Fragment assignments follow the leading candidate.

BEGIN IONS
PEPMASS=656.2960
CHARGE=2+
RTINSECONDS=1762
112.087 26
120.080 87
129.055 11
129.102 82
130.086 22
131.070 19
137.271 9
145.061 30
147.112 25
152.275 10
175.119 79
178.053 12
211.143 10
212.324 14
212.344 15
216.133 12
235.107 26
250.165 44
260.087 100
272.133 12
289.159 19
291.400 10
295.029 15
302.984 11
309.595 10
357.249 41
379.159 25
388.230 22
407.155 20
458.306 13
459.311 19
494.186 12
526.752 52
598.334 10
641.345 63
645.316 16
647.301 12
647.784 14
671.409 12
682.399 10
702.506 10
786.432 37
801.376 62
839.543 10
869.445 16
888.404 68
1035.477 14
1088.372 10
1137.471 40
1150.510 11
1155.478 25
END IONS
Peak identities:
175.119	y(1)
289.159	y(2)
388.230	y(3)
526.752	y(9)++
145.061	b(2)
260.087	b(3)
407.155	b(4)
494.186	b(5)
1137.471	b(11)
272.133	y(2)-NH3
641.345	y(6)-NH3
801.376	y(7)-NH3
888.404	y(8)-NH3
1035.477	y(9)-NH3
1150.510	y(10)-NH3
379.159	a(4)
647.784	precursor-NH3++
235.107	int(FS)
112.087	imm R-NH3
120.080	imm F
Best match: SGDFSC[+57.0215]GGRVNR (prob. 99%)
Modified residues: carbamidomethylation on C6; Calculated monoisotopic mass: 1310.5786 Da; Precursor error: -0.9 ppm; Matched intensity: 58%; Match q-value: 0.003; Taxon: Homo sapiens; Order not shown by the fragments: S1-G2, C6-R9

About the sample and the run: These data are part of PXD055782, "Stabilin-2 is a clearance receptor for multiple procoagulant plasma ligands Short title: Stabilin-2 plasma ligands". The sample under study is from Homo sapiens. The sample: material: cultured cells incubated with human plasma; treatment: human plasma and biotin (TurboID proximity labeling); extract: streptavidin pull-down of biotinylated proteins. Enzyme: trypsin. Precursors were fragmented using HCD; instrument: Q Exactive.